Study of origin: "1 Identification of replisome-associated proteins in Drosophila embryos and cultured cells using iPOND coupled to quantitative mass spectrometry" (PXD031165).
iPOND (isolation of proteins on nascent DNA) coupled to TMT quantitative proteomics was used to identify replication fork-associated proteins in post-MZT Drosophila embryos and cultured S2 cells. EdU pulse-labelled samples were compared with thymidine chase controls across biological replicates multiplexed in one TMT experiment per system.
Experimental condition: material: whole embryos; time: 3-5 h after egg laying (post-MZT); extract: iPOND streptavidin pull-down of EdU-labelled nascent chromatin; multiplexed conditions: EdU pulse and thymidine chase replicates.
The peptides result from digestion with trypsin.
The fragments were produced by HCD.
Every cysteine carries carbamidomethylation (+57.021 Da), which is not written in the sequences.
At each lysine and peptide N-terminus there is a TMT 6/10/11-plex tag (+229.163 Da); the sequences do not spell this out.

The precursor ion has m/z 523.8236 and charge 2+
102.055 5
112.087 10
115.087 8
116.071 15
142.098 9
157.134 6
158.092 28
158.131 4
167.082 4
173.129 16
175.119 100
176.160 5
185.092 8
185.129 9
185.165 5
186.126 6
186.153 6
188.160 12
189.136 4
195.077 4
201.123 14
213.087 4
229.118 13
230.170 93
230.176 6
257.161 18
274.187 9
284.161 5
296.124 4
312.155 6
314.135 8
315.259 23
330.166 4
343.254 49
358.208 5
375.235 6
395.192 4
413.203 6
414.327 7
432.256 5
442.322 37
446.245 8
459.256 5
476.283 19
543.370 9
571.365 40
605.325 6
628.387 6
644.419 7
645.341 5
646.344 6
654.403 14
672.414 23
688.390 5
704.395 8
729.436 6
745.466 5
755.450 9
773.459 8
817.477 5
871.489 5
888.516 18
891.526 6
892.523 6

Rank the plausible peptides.
LVETTVR
P(correct): 0.99

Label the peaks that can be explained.
y1 (175.119), y2 (274.187), y3 (375.235), y4 (476.283), y5 (605.325), y6 (704.395), b1 (343.254), b2 (442.322), b3 (571.365), b4 (672.414), b5 (773.459), y1-NH3 (158.092), y2-NH3 (257.161), y3-NH3 (358.208), y4-NH3 (459.256), b4-H2O (654.403), b5-H2O (755.450), a1 (315.259), a2 (414.327), a3 (543.370), a4 (644.419), a5 (745.466), TV-CO internal (173.129), TV internal (201.123), VE internal (229.118), VET-H2O internal (312.155), VET internal (330.166), imm E (102.055), imm R-NH3 (112.087), intact tag (230.170)

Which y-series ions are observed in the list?
y1, y2, y3, y4, y5 and y6.

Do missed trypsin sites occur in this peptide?
Count: 0.

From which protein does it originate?
Cyclin-dependent kinase 7 (Cdk7, Q24216), residues 335 to 341.

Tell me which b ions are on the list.
b1, b2, b3, b4 and b5.